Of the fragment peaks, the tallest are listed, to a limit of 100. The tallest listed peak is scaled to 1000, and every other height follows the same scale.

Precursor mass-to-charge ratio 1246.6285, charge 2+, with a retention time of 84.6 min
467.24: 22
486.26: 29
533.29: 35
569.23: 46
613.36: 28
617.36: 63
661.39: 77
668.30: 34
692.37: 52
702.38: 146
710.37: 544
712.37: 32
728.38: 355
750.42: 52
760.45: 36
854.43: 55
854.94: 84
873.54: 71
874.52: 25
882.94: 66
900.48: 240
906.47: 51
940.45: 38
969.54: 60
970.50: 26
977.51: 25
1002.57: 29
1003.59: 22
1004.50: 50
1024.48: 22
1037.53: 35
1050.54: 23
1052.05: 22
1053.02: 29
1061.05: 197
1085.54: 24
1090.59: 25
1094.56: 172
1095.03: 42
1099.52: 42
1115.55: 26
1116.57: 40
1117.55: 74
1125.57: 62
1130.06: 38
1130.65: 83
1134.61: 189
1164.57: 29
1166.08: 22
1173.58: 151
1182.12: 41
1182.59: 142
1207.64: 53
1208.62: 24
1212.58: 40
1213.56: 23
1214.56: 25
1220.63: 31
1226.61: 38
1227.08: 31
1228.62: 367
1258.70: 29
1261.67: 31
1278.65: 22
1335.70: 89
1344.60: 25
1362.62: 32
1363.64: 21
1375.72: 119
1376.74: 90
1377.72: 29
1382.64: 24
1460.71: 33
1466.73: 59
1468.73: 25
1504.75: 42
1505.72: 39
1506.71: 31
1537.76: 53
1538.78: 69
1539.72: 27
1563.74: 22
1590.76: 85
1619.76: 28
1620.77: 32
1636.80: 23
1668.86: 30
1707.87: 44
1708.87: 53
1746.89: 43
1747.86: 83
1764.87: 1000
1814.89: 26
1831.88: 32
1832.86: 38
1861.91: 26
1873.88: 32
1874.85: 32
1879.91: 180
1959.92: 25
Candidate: EIELKDPYENMGAQ(deam)LVKEVASK, probability 0.98
Molecular formula: C109H178N26O38S; Theoretical neutral mass: 2491.2516 Da; Share of listed intensity explained: 56%; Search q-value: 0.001
What each peak is: 467.24 [b4-H2O] | 533.29 [y5] | 613.36 [b5] | 661.39 [y6] | 710.37 [b6-H2O] | 728.38 [b6] | 760.45 [y7] | 873.54 [y8] | 882.94 [y16²⁺] | 940.45 [y17²⁺] | 970.50 [b8-H2O] | 1002.57 [y9] | 1004.50 [y18²⁺] | 1052.05 [y19-H2O²⁺] | 1061.05 [y19²⁺] | 1085.54 [b19-H2O²⁺] | 1094.56 [b19²⁺] | 1099.52 [b9-H2O] | 1116.57 [y20-H2O²⁺] | 1117.55 [b9] | 1125.57 [y20²⁺] | 1130.06 [b20²⁺] | 1130.65 [y11] | 1164.57 [b21-H2O²⁺] | 1173.58 [b21²⁺] | 1182.12 [y21²⁺] | 1213.56 [b10-H2O] | 1214.56 [b10-NH3] | 1261.67 [y12] | 1344.60 [b11-H2O] | 1362.62 [b11] | 1375.72 [y13] | 1504.75 [y14] | 1619.76 [b14] | 1620.77 [b14 iso1] | 1746.89 [y16-H2O] | 1747.86 [y16-NH3] | 1764.87 [y16] | 1831.88 [b16] | 1861.91 [y17-H2O] | 1879.91 [y17]

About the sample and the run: Proteins were proteolysed with trypsin. Recorded with CID fragmentation (instrument: LTQ Orbitrap Velos).